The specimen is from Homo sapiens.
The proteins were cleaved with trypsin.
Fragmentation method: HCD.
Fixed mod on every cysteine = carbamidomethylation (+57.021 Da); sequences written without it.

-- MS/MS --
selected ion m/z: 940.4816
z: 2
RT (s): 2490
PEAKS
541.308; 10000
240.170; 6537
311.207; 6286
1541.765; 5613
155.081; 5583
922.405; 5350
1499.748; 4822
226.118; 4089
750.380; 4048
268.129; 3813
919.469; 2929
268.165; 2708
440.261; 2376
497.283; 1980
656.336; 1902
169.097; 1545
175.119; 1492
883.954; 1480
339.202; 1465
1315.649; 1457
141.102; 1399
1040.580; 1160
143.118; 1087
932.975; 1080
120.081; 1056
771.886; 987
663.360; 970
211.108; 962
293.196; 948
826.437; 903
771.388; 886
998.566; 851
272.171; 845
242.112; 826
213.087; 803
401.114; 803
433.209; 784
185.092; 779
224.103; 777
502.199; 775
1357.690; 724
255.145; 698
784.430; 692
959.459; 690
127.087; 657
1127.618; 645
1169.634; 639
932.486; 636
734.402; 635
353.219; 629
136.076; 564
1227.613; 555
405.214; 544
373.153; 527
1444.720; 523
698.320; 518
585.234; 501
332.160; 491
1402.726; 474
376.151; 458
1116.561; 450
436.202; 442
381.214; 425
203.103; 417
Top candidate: (ac)-APGIPSGMETLKDTPAPR
Match confidence: confident
Explained intensity: 39%
Cleavages seen: 12 of 17
Protein: Sulfotransferase 1A1 (SULT1A1, P50225)
Residues: 86-103
Taxon: Homo sapiens
Explained peaks: 175.119 y1, 211.108 b2, 224.103 internal-PSG-H2O, 242.112 internal-PSG, 255.145 y2-NH3, 268.129 b3, 268.165 internal-PGI, 272.171 y2, 353.219 a4, 373.153 internal-PSGM, 381.214 b4, 440.261 y4, 502.199 internal-PSGME, 541.308 y5, 656.336 y6, 750.380 y14(2+), 784.430 y7, 826.437 y16-H2O(2+), 883.954 y17(2+), 998.566 y9, 1127.618 y10, 1499.748 y14